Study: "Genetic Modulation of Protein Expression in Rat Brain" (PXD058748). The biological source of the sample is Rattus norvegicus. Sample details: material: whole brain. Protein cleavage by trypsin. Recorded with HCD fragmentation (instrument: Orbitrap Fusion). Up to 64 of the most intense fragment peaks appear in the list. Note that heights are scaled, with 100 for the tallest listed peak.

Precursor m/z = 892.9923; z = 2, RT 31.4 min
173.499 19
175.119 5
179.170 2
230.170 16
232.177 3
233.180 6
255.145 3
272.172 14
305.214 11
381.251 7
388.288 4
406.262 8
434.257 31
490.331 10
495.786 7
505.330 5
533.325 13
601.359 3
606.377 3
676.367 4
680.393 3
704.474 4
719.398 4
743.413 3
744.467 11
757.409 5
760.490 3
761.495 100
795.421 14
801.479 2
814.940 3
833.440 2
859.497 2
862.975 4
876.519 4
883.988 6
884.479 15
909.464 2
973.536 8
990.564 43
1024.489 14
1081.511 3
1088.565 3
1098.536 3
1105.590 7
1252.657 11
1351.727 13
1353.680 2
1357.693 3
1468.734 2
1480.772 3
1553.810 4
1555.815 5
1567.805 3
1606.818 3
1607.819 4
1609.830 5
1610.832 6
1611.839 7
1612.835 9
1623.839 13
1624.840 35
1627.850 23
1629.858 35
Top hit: [TMTpro]-EVFDNDGK[TMTpro]PR 0.99
Molecular formula: C66[13C]14H127N17[15N]4O24
Monoisotopic mass: 1783.9714 Da
Bonds covered: 9 of 9
Observed mass: 1783.970 Da
Annotated peaks: 175.12 (y1+); 255.15 (y2-NH3+); 272.17 (y2+); 305.21 (tag ion); 406.26 (a1+); 434.26 (b1+); 490.33 (int GK[TMTpro]); 495.79 (y6++); 505.33 (a2+); 533.33 (b2+); 676.37 (y9++); 680.39 (b3+); 704.47 (y3+); 719.40 (int NDGK[TMTpro]); 744.47 (y4-NH3+); 757.41 (b8++); 761.50 (y4+); 795.42 (b4+); 859.50 (y5-NH3+); 876.52 (y5+); 883.99 (precursor-H2O++); 884.48 (precursor-NH3++); 909.46 (b5+); 973.54 (y6-NH3+); 990.56 (y6+); 1024.49 (b6+); 1081.51 (b7+); 1088.57 (y7-NH3+); 1105.59 (y7+); 1252.66 (y8+); 1351.73 (y9+)